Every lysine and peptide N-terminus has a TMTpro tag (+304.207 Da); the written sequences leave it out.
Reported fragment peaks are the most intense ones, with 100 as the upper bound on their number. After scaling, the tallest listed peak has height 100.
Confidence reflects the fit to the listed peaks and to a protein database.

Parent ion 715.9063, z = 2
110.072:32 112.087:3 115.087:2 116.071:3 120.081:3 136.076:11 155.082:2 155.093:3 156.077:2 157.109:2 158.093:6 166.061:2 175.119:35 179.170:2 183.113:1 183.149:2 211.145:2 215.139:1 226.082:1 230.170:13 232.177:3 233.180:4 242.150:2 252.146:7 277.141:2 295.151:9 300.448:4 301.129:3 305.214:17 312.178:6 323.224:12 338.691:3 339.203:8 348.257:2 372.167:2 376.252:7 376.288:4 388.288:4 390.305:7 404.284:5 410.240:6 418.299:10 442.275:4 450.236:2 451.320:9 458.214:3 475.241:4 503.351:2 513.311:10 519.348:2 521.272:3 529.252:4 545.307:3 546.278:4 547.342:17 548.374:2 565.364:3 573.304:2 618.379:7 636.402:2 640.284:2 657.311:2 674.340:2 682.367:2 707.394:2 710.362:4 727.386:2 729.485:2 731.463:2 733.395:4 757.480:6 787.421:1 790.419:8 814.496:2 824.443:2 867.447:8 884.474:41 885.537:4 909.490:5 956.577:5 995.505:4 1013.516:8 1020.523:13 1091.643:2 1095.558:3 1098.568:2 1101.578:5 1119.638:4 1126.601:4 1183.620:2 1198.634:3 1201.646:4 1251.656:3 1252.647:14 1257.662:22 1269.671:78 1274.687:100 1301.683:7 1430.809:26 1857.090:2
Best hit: LEPLQAYHR
Match probability: 99%
Chemical formula: C59[13C]7H104N16[15N]2O17
Calculated monoisotopic mass: 1429.8002 Da
Precursor error: -1.5 ppm
Share of listed intensity explained: 42%
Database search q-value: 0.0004
From protein: GDP-fucose protein O-fucosyltransferase 1 (POFUT1, Q9H488)
Position in protein: 93-101
Peaks accounted for:
110.07: H immonium
112.09: R-NH3 immonium
136.08: Y immonium
157.11: y1-H2O
158.09: y1-NH3
175.12: y1
295.15: y2-NH3
305.21: whole tag
312.18: y2
339.20: int PLQ
372.17: int AYH
390.31: a1
410.24: int PLQA
418.30: b1
458.21: y3-NH3
475.24: y3
519.35: a2
529.25: y4-NH3
546.28: y4
547.34: b2
573.30: int PLQAY
657.31: y5-NH3
674.34: y5
707.39: precursor-NH3^2
710.36: int PLQAYH
729.49: a4
757.48: b4
787.42: y6
867.45: y7-NH3
884.47: y7
885.54: b5
956.58: b6
995.51: y8-H2O
1013.52: y8
1091.64: a7
1119.64: b7
1430.81: precursor

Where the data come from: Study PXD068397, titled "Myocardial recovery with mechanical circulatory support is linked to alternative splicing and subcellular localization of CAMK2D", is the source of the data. The sample was obtained from Homo sapiens. The digesting enzyme was trypsin. The spectra were recorded on Q Exactive HF-X. Note that fragments of known charge are reported as if singly charged.